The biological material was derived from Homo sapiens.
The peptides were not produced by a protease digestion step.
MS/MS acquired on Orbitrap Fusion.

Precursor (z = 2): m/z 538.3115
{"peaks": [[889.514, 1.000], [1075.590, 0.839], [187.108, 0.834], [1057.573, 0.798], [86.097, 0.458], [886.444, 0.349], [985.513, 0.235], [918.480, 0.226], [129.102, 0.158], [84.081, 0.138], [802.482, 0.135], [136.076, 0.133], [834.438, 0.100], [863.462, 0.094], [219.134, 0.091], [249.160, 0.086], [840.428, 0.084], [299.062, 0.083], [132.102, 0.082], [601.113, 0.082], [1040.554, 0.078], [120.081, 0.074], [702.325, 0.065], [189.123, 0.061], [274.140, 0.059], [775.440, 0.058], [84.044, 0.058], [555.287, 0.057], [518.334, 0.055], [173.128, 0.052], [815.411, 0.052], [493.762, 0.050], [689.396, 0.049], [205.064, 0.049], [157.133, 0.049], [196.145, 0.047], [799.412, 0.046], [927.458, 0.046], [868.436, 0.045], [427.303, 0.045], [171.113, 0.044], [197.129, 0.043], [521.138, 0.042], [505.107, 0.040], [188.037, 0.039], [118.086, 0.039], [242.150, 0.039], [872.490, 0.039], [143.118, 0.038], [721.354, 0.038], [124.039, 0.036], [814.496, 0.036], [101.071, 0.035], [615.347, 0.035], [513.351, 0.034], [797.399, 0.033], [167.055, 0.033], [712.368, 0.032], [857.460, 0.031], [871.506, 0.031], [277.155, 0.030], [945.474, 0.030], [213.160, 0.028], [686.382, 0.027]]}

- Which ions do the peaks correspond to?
  187.11 → y2 +PA
274.14 → y3 +S
834.44 → y8
518.33 → b4
689.40 → b6 +GN
802.48 → b7 +L
889.51 → b8 +S
871.51 → b8-H2O
872.49 → b8-NH3
84.08 → K-NH3 immonium
86.10 → L/I immonium
136.08 → Y immonium

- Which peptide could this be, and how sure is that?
  KLYIGNLSPA
Posterior probability: 99%